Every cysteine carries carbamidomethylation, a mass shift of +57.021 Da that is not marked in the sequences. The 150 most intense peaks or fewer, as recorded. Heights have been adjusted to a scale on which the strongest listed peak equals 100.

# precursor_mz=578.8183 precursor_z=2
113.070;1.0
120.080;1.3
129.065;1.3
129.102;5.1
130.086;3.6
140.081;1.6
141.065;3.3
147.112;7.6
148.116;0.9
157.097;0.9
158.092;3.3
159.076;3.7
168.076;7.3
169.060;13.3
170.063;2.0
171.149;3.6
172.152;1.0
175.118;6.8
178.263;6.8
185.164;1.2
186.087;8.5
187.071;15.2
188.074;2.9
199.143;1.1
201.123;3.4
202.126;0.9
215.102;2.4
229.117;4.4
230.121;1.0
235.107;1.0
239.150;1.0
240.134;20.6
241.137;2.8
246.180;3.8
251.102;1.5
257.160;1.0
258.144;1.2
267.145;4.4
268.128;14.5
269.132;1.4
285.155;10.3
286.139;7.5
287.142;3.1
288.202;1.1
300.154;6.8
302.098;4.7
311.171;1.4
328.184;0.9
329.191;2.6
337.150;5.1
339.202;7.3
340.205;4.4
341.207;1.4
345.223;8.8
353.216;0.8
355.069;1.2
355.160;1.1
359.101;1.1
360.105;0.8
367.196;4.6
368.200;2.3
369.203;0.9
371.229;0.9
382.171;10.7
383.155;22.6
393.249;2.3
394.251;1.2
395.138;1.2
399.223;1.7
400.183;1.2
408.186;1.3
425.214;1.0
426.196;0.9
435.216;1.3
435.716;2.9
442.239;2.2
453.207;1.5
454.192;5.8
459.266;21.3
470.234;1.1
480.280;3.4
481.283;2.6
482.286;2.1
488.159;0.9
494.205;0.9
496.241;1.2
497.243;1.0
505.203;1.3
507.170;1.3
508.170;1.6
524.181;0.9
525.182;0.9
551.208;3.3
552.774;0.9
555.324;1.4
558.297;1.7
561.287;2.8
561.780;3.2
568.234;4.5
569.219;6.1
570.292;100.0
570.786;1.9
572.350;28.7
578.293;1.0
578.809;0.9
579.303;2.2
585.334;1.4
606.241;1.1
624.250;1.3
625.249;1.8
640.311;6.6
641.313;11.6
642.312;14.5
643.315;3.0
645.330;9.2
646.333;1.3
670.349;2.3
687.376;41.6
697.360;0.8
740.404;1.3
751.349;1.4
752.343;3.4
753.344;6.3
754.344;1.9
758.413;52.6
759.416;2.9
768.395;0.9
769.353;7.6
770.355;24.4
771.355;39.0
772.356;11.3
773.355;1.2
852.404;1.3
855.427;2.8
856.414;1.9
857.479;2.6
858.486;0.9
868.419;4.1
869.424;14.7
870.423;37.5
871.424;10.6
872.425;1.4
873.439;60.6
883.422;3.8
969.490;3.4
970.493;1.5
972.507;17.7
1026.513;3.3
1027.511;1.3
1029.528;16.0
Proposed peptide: ADLVLSTQPGR
Posterior probability: 0.90
Modified residues: none
Molecular formula: C49H85N15O17
Calculated monoisotopic mass: 1155.6248 Da
Error: -2.4 ppm
Matched intensity: 14%
Protein match: Amino acid transporter heavy chain SLC3A2 (SLC3A2, A0A2I3N0V4)
Measured neutral mass: 1155.622 Da
Residues the ladder does not order: A1-D2, T7-Q8, P9-G10
Marked peaks:
* 158.09 = y1-17
* 159.08 = a2
* 169.06 = b2-18
* 170.06 = b2-18 iso1
* 175.12 = y1
* 187.07 = b2
* 188.07 = b2 iso1
* 300.15 = b3
* 329.19 = y3
* 371.23 = a4
* 399.22 = b4
* 558.30 = y5
* 645.33 = y6
* 646.33 = y6 iso1
* 740.40 = y7-18
* 758.41 = y7
* 759.42 = y7 iso1
* 857.48 = y8
* 858.49 = y8 iso1
Probable co-eluting peptide: QGVDADINGLR, 2+, precursor 579.30. Ions: b2 186.09, b3 285.16, y2 288.20, y3 345.22, b4 400.18, y4 459.27, y5 572.35, y6 687.38, y8 873.44, y9 972.51, y10 1029.53

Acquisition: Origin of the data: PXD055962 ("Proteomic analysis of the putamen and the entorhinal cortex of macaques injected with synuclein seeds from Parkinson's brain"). Putamen and entorhinal cortex patches lysed in RIPA; 5 µg protein short SDS-PAGE, in-gel trypsin digestion, peptide extraction; label-free LC-MS/MS on Orbitrap Fusion Lumos. Conditions of this sample: organism: Papio (baboon). The proteins had been digested by trypsin. The instrument in this experiment was Orbitrap Fusion Lumos; ions were fragmented by HCD.